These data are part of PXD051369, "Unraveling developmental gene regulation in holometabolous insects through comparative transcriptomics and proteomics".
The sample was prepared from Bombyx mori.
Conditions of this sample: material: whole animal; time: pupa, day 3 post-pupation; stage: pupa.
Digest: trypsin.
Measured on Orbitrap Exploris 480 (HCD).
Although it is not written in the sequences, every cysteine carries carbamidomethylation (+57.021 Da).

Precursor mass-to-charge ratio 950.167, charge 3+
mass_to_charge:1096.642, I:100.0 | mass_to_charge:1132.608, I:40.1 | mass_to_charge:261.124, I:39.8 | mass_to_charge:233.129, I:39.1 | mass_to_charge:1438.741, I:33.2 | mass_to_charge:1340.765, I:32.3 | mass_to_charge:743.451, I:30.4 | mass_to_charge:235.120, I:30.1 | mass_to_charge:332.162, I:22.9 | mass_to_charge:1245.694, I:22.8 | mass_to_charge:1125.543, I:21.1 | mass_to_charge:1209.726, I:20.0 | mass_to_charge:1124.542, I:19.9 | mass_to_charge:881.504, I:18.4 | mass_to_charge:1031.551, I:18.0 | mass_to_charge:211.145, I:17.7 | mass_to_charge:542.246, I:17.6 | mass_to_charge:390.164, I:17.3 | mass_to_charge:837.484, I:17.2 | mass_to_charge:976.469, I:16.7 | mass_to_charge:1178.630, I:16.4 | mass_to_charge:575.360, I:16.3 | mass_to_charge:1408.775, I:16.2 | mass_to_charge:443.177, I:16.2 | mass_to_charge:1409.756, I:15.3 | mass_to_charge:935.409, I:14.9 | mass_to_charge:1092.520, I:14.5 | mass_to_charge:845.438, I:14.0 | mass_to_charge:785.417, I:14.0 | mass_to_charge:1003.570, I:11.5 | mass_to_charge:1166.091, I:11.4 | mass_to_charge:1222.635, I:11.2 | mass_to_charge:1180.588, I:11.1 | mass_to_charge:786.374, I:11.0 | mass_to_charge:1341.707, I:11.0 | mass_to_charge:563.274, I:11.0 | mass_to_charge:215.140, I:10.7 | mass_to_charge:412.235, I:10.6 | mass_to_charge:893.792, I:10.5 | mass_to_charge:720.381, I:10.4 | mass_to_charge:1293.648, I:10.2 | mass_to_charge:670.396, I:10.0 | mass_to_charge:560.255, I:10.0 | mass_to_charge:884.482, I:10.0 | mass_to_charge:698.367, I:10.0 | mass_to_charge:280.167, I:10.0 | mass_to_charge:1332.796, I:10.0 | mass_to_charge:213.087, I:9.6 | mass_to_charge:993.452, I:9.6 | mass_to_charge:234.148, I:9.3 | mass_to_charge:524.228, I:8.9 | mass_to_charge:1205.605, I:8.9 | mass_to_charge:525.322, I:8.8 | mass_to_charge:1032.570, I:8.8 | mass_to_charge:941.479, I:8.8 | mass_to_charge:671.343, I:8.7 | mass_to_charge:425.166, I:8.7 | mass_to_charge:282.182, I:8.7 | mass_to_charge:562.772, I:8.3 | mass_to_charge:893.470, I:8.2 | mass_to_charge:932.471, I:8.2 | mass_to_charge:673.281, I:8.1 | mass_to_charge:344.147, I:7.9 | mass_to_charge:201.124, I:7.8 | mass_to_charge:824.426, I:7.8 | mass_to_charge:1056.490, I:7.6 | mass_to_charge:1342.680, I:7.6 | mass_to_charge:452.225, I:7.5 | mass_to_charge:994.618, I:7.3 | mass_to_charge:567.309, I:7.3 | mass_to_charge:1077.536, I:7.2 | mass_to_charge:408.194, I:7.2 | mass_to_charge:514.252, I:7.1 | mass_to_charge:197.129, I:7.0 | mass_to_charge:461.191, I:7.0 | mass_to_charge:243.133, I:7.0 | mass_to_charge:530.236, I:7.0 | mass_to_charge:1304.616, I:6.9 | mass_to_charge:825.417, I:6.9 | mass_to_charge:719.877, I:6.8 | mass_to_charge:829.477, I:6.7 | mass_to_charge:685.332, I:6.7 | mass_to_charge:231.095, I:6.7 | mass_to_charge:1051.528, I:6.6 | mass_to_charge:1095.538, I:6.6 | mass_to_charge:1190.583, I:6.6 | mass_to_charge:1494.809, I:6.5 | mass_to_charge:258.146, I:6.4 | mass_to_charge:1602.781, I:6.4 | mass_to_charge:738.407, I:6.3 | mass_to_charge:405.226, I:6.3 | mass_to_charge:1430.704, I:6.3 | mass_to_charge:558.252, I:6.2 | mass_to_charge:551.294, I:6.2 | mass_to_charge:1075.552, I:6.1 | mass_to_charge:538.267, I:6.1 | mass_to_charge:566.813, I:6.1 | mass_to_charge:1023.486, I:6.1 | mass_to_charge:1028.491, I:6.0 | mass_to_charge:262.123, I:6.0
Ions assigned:
y3 +HQK	412.235
y4 +L	525.322
y7 +GWL	881.504
y12	1494.809
y19^2+	1166.091
y20^2+ +I	1222.635
y22^3+ +PH	893.470
b4	405.226
b10	1095.538
y2-NH3	258.146
y18-H2O^2+	1075.552
b10-H2O	1077.536
b23-H2O^2+	1342.680
Proposed sequence: GIPHIYEGDLMKEEELLGWLLHQK
Match probability: 90%
Modifications: none
Intensity explained: 9%
Neutral mass: 2847.479 Da
Residues the ladder does not order: G1-I2, P3-H4, Y6-L10, M11-K12, E13-L17, G18-L20, H22-K24
Probably mixed in: ETETVMLPAVQAGLEALK/2 at m/z 950.50, with b4 461.191, b5 560.255, y8 829.477, y11 1096.642, y12 1209.726, y13 1340.765